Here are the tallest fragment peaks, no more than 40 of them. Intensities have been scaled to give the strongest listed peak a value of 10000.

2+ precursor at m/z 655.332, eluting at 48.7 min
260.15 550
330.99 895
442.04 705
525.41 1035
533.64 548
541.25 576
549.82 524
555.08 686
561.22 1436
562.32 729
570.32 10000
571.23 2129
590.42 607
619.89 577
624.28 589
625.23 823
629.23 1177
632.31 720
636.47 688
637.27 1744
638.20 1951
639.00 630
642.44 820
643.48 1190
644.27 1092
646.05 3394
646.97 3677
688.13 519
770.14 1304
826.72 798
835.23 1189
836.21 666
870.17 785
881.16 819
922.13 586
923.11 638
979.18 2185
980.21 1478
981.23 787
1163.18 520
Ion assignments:
260.15 y2
688.13 y6
835.23 y7
922.13 y8
979.18 y9
570.32 y10++
330.99 b3
442.04 y4-H2O
561.22 y10-H2O++
646.05 parent-H2O++
646.97 parent-NH3++
836.21 y7 iso1
980.21 y9 iso1
Candidates, best first:
1. GLC(cam)GSFNNSILK | high
Mods: carbamidomethylation on C3 | Monoisotopic mass: 1308.6496 Da | Intensity explained: 53% | Bonds covered: 6 of 11 | Residues the ladder does not order: G1-L2, N7-I10, L11-K12

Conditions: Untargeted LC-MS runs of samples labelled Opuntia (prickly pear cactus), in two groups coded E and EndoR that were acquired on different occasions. Proteins were subjected to digestion with trypsin. Fragmentation was done with CID. Fragment m/z values are accurate only to about 0.5.